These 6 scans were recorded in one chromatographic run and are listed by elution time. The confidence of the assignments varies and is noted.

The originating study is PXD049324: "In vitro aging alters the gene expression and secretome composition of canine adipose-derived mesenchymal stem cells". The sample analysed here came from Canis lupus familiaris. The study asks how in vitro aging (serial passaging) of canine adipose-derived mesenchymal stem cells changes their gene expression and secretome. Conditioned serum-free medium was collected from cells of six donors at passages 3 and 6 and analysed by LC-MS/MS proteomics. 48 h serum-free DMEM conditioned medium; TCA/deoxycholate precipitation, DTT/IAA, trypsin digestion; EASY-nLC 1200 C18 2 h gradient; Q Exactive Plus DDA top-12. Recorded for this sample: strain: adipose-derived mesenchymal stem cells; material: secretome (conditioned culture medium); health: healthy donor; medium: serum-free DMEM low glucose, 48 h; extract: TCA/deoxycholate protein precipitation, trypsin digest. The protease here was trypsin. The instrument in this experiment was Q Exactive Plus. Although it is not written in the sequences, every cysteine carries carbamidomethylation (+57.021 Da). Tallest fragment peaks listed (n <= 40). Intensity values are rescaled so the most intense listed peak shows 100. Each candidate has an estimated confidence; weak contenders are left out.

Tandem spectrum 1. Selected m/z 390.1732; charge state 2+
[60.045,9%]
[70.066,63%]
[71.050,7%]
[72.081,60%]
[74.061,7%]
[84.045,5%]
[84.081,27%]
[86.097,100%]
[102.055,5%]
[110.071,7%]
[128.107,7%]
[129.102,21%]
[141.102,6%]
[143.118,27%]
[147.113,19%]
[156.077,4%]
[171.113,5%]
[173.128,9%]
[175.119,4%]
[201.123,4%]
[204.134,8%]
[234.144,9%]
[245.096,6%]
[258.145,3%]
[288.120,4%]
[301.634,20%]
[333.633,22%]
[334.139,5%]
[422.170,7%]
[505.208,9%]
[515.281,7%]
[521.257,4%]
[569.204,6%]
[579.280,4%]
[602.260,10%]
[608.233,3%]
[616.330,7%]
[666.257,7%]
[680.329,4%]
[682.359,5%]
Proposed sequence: not identified

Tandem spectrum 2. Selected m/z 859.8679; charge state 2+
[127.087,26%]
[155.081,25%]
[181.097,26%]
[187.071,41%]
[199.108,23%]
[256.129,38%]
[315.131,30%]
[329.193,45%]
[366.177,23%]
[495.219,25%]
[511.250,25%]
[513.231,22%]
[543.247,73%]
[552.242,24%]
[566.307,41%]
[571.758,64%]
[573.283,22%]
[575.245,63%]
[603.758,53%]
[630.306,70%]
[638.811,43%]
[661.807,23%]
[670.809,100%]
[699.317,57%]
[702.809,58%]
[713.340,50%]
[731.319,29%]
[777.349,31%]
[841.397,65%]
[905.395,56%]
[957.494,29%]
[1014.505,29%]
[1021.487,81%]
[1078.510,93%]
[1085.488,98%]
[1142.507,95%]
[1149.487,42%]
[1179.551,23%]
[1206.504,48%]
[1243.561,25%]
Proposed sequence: GEAGPTGPM(ox)GAM(ox)GPM(ox)GPR (0.45); else GEAGPTGPM(ox)GAM(ox)GP(ox)MGPR (0.15); else GEAGPTGP(ox)MGAM(ox)GPM(ox)GPR (0.10); else something else (0.30)
Peaks accounted for (top candidate):
- 187.071: b(2)+
- 256.129: int(GPT)
- 315.131: b(4)+
- 329.193: y(3)+
- 495.219: b(6)-H2O+
- 513.231: b(6)+
- 543.247: y(11)-CH4SO++
- 552.242: b(7)-H2O+
- 566.307: y(6)-CH4SO+
- 571.758: y(12)-CH4SO++
- 573.283: y(5)+
- 575.245: y(11)++
- 603.758: y(12)++
- 630.306: y(6)+
- 670.809: y(14)-CH4SO++
- 699.317: y(15)-CH4SO++
- 702.809: y(14)++
- 713.340: y(7)-CH4SO+
- 731.319: y(15)++
- 841.397: y(9)-CH4SO+
- 905.395: y(9)+
- 1085.488: y(11)-CH4SO+
- 1142.507: y(12)-CH4SO+
- 1149.487: y(11)+
- 1206.504: y(12)+
- 1243.561: y(13)-CH4SO+

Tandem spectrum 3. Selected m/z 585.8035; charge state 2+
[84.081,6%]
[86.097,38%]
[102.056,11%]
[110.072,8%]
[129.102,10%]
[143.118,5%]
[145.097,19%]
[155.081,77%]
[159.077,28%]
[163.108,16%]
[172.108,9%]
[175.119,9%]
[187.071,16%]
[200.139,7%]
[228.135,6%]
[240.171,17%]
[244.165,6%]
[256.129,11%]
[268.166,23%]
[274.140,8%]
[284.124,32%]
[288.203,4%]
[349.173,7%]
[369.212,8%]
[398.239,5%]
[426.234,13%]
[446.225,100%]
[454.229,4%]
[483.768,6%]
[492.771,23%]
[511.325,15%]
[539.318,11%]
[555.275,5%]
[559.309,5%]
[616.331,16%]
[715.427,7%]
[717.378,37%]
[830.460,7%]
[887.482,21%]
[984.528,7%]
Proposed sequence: unassigned

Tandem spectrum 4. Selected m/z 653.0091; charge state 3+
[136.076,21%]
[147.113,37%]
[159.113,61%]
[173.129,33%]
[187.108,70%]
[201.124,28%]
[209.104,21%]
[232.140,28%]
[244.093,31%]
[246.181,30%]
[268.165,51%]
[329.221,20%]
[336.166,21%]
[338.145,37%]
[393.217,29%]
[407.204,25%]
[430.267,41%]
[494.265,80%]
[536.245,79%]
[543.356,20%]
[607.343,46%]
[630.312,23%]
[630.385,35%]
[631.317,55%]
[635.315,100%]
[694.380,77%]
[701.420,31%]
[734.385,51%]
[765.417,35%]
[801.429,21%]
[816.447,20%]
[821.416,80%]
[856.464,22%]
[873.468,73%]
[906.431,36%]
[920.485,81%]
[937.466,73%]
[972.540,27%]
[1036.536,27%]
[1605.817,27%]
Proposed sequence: VSVPTHAEVVGDASLTM(ox)VK picked at isotope +1 (0.99)
Peaks accounted for:
- 147.113: y(1)+
- 159.113: a(2)+
- 173.129: int(SL-CO)
- 187.108: b(2)+
- 201.124: int(SL)
- 209.104: int(HA)
- 244.093: int(GDA)
- 246.181: y(2)+
- 268.165: b(3)-H2O+
- 329.221: y(3)-CH4SO+
- 336.166: int(PTH)
- 338.145: int(HAE)
- 393.217: y(3)+
- 407.204: int(PTHA)
- 430.267: y(4)-CH4SO+
- 494.265: y(4)+
- 536.245: int(PTHAE)
- 607.343: y(5)+
- 630.385: y(6)-CH4SO+
- 635.315: int(PTHAEV)
- 694.380: y(6)+
- 701.420: y(7)-CH4SO+
- 765.417: y(7)+
- 816.447: y(8)-CH4SO+
- 821.416: b(8)+
- 873.468: y(9)-CH4SO+
- 920.485: b(9)+
- 937.466: y(9)+
- 972.540: y(10)-CH4SO+
- 1036.536: y(10)+

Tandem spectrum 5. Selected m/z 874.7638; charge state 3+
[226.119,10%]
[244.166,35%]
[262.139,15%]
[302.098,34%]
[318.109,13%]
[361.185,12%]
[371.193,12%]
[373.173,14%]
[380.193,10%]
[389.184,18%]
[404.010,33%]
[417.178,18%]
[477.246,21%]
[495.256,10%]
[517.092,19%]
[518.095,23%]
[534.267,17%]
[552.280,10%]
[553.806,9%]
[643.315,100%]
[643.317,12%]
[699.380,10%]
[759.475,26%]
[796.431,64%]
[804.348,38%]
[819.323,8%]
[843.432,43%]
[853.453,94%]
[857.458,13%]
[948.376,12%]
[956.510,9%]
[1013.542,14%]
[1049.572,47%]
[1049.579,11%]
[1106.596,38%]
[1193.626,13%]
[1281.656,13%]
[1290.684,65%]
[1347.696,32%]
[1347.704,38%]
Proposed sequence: GDTGPPGPQGPPGPQGPNGLSIPGEQGR picked at isotope +1 (0.60); else something else (0.40)
Peaks accounted for:
- 643.315: y(6)+
- 843.432: y(8)+
- 956.510: y(9)+
- 1013.542: y(10)+
- 1281.656: y(13)+

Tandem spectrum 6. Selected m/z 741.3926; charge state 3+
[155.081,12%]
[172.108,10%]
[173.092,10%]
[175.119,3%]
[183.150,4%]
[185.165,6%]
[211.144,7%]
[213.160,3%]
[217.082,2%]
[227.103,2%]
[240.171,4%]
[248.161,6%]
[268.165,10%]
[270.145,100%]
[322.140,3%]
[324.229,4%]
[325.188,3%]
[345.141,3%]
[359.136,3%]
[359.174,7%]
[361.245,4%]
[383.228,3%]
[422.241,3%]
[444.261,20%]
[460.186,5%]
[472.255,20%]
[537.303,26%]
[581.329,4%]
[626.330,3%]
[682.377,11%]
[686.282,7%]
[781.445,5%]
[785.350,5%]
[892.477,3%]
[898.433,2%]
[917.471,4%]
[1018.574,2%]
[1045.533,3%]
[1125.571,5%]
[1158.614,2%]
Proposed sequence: LVPNM(ox)TPEVVSEQVTGYLTK picked at isotope +1 (0.65); else LVP(ox)NMTPEVVSEQVTGYLTK picked at isotope +1 (0.20); else LVPNMTP(ox)EVVSEQVTGYLTK picked at isotope +1 (0.05)
Peaks accounted for (top candidate):
- 185.165: a(2)+
- 213.160: b(2)+
- 248.161: y(2)+
- 361.245: y(3)+
- 581.329: y(5)+
- 682.377: y(6)+
- 781.445: y(7)+
- 892.477: y(8)-NH3+
- 898.433: b(8)+
- 1045.533: y(19)-H2O++
- 1125.571: y(10)+